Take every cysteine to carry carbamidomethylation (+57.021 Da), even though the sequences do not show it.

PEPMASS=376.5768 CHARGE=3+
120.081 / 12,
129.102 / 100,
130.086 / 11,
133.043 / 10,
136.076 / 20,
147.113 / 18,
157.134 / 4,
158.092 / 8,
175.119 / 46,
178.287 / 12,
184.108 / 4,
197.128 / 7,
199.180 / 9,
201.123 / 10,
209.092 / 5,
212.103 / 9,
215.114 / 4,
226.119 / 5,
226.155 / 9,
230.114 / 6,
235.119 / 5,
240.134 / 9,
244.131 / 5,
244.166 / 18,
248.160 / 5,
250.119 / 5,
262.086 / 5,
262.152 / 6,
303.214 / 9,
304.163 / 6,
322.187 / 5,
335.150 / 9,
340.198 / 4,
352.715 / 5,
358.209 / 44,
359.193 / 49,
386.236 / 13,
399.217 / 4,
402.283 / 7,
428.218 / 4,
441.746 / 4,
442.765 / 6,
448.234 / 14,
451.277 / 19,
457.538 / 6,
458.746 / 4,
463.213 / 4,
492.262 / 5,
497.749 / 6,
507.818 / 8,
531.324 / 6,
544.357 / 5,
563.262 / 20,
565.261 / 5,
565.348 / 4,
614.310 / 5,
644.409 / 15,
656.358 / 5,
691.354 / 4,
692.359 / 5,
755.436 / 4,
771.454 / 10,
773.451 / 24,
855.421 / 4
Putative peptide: ILKEIEVKR
Confidence: high
Mods: none | Formula: C51H94N14O14 | Calculated monoisotopic mass: 1126.7074 Da | Precursor mass error: +1.0 ppm | Share of listed intensity explained: 22% | Bonds covered: 8 of 8 | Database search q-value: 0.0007 | Protein's organism: Mus musculus | Order not shown by the fragments: none
Annotated peaks: 175.119 y1; 303.214 y2; 402.283 y3; 531.324 y4; 644.409 y5; 773.451 y6; 451.277 y7 2+; 507.818 y8 2+; 158.092 y1-NH3; 755.436 y6-H2O; 442.765 y7-NH3 2+; 199.180 a2

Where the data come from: The sample is from Mus musculus. The sample: material: chromatoid body from testis; genotype: Smg6 germ-cell conditional knockout (Ngn3-Cre); extract: DDX4 immunoprecipitation (chromatoid body isolation). Digestion enzyme: trypsin. Spectra were recorded on LTQ Orbitrap Elite using HCD fragmentation.